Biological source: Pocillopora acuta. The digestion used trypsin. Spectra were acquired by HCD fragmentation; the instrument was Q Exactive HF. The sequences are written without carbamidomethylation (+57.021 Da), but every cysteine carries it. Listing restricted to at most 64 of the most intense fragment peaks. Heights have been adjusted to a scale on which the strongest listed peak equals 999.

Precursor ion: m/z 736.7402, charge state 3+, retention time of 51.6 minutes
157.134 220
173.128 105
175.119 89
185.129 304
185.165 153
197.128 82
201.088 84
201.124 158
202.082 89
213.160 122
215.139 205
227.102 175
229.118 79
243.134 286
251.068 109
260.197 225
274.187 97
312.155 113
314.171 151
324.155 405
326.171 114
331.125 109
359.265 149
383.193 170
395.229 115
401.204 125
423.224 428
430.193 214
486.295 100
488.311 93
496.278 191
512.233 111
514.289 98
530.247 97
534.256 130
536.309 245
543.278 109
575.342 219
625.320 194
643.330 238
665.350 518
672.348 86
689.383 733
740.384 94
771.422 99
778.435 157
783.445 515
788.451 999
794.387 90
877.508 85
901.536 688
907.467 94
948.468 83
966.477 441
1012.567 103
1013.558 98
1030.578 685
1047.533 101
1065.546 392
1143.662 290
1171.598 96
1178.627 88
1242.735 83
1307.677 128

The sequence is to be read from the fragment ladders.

Precursor neutral mass is 2207.199 Da (m/z 736.7402, charge state 3+).

y ladder, starting at 19.018 for water plus a proton, read from the C-terminus:
y2 260.197: +241.179 = possibly K + L/I (order not shown)
y3 359.265: +99.068 = V
y4 488.311: +129.046 = E
y5 575.342: +87.031 = S
y6 689.383: +114.041 = N
y7 788.451: +99.068 = V
y8 901.536: +113.085 = L/I
y9 1030.578: +129.042 = E
y10 1143.662: +113.084 = L/I
y11 1242.735: +99.073 = V
Going from the last y ion to the whole peptide (MH+): 965.47 = an open gap

The b ladder begins at 1.007 (a proton) and is read from the N-terminus:
b2 185.129: +184.122 = possibly A + L/I (order not shown)
b3 314.171: +129.042 = E
b4 401.204: +87.033 = S
b5 514.289: +113.085 = L/I
b6 643.330: +129.041 = E
b7 740.384: +97.054 = P
b9 966.477: +226.093 = possibly E + P (order not shown)
b10 1065.546: +99.069 = V
b11 1178.627: +113.081 = L/I
b12 1307.677: +129.050 = E

The steps fix [184.122]ESLEP[226.093]VLELVNSEV[241.179], where a mass stands for residues that they leave open. Any L could be I.

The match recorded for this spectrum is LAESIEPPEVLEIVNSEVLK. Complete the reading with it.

LA accounts for the 184.122 gap (calc. 184.121).
PE accounts for the 226.093 gap (calc. 226.095).
LK accounts for the 241.179 gap (calc. 241.179).
Its calculated mass is 2207.194 Da, and the precursor gives 2207.199.

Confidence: 99%
Peak identities: 260.197 -> y2 +LK, 359.265 -> y3 +V, 488.311 -> y4 +E, 575.342 -> y5 +S, 689.383 -> y6 +N, 788.451 -> y7 +V, 901.536 -> y8 +I, 1030.578 -> y9 +E, 1143.662 -> y10 +L, 1242.735 -> y11 +V, 783.445 -> y14^2 +PPE, 185.129 -> b2 +LA, 314.171 -> b3 +E, 401.204 -> b4 +S, 514.289 -> b5 +I, 643.330 -> b6 +E, 740.384 -> b7 +P, 966.477 -> b9 +PE, 1065.546 -> b10 +V, 1178.627 -> b11 +L, 1307.677 -> b12 +E, 771.422 -> y7-NH3, 1012.567 -> y9-H2O, 1013.558 -> y9-NH3, 383.193 -> b4-H2O, 496.278 -> b5-H2O, 625.320 -> b6-H2O, 948.468 -> b9-H2O, 1047.533 -> b10-H2O, 157.134 -> a2, 486.295 -> a5, 173.128 -> internal-SI-CO, 185.165 -> internal-VL-CO, 201.088 -> internal-AE, 201.124 -> internal-SI, 202.082 -> internal-NS, 213.160 -> internal-VL, 215.139 -> internal-IE-CO, 227.102 -> internal-EP, 229.118 -> internal-EV, 243.134 -> internal-IE, 324.155 -> internal-EPP, 326.171 -> internal-PEV, 331.125 -> internal-NSE, 423.224 -> internal-PPEV, 430.193 -> internal-VNSE, 536.309 -> internal-PPEVL, 665.350 -> internal-PPEVLE